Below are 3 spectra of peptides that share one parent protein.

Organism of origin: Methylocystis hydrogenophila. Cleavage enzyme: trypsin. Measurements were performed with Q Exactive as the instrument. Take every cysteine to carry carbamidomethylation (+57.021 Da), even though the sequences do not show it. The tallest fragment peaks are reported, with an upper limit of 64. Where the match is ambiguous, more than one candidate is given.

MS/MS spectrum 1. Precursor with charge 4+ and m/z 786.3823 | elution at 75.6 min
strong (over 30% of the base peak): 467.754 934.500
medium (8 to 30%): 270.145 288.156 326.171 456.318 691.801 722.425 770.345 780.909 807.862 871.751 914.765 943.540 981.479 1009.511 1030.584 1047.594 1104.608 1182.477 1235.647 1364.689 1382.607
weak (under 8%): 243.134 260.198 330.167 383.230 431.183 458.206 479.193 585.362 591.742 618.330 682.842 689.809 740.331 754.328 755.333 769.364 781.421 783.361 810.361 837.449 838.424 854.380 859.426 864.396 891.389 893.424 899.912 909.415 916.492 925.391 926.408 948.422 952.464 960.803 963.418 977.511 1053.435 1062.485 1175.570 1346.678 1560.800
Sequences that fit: {"SISLEDQSQHPM[+15.9949]VNPVEMGLPDHEPVLK": "near certain"}
Assignments:
* 260.198 = y2
* 456.318 = y4
* 585.362 = y5
* 722.425 = y6
* 837.449 = y7
* 934.500 = y8
* 467.754 = y8^2
* 1047.594 = y9
* 1104.608 = y10
* 1235.647 = y11
* 618.330 = y11^2
* 1364.689 = y12
* 682.842 = y12^2
* 1560.800 = y14
* 780.909 = y14^2
* 1009.511 = y18^2
* 871.751 = y23^3
* 914.765 = y24^3
* 952.464 = y25^3
* 981.479 = y26^3
* 288.156 = b3
* 916.492 = y8-18
* 1346.678 = y12-18
* 977.511 = y18-64^2
* 270.145 = b3-18
* 383.230 = b4-18
* 243.134 = internal-LE
* 326.171 = internal-PVE
* 330.167 = internal-SLE
* 458.206 = internal-PM[+15.9949]VN
* 479.193 = internal-PDHE

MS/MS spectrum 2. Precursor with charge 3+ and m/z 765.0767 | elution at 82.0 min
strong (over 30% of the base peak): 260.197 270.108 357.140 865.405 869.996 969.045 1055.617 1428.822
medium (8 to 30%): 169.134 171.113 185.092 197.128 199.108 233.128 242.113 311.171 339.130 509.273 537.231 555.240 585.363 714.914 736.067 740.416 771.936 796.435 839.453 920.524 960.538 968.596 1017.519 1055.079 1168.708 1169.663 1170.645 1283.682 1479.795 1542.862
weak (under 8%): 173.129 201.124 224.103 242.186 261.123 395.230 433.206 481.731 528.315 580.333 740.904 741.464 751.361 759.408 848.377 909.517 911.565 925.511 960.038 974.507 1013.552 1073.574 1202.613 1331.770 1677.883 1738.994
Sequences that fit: {"SPGDPTPVNPYLSGGIRPLDLK": "very likely"}
Assignments:
* 260.197 = y2
* 585.363 = y5
* 741.464 = y6
* 911.565 = y8
* 968.596 = y9
* 1055.617 = y10
* 528.315 = y10^2
* 1168.708 = y11
* 1331.770 = y12
* 1428.822 = y13
* 714.914 = y13^2
* 1542.862 = y14
* 771.936 = y14^2
* 1738.994 = y16
* 869.996 = y16^2
* 920.524 = y17^2
* 969.045 = y18^2
* 1055.079 = y20^2
* 736.067 = y21^3
* 185.092 = b2
* 242.113 = b3
* 357.140 = b4
* 555.240 = b6
* 751.361 = b8
* 865.405 = b9
* 1017.519 = b20^2
* 242.186 = y2-18
* 960.038 = y18-18^2
* 960.538 = y18-17^2
* 224.103 = b3-18
* 339.130 = b4-18
* 537.231 = b6-18
* 848.377 = b9-17
* 759.408 = prec-17^3
* 169.134 = internal-PV-28
* 171.113 = internal-GI
* 173.129 = internal-LS-28
* 197.128 = internal-PV
* 199.108 = internal-PT
* 201.124 = internal-LS
* 233.128 = internal-PY-28
* 261.123 = internal-PY
* 270.108 = internal-PGD
* 311.171 = internal-PVN
* 395.230 = internal-PTPV
* 509.273 = internal-PTPVN

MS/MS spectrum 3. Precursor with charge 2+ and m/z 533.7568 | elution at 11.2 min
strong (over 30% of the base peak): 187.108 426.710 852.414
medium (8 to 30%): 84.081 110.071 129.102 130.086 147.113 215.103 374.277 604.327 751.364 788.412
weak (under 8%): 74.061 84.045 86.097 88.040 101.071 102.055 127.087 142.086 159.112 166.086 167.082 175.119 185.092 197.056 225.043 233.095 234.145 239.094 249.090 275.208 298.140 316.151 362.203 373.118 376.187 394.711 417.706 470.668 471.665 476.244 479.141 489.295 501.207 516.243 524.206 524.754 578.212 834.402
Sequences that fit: {"DVTM[+15.9949]DDVKK": "near certain"}
Assignments:
* 147.113 = y1
* 275.208 = y2
* 374.277 = y3
* 604.327 = y5
* 751.364 = y6
* 376.187 = y6^2
* 852.414 = y7
* 426.710 = y7^2
* 476.244 = y8^2
* 215.103 = b2
* 316.151 = b3
* 578.212 = b5
* 129.102 = y1-18
* 130.086 = y1-17
* 788.412 = y7-64
* 834.402 = y7-18
* 394.711 = y7-64^2
* 417.706 = y7-18^2
* 298.140 = b3-18
* 88.040 = a1
* 187.108 = a2
* 524.754 = prec-18^2
* 249.090 = internal-TM[+15.9949]
* 479.141 = internal-TM[+15.9949]DD
* 74.061 = imm T
* 84.081 = imm K-17

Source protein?
Cytochrome-c peroxidase (EHO51_08625, A0A3G8M7K4, Methylocystis rosea).

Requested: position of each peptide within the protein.
SISLEDQSQHPMVNPVEMGLPDHEPVLK (121-148), DVTMDDVKK (170-178), SPGDPTPVNPYLSGGIRPLDLK (336-357).

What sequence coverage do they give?
15% (59 of 382 residues).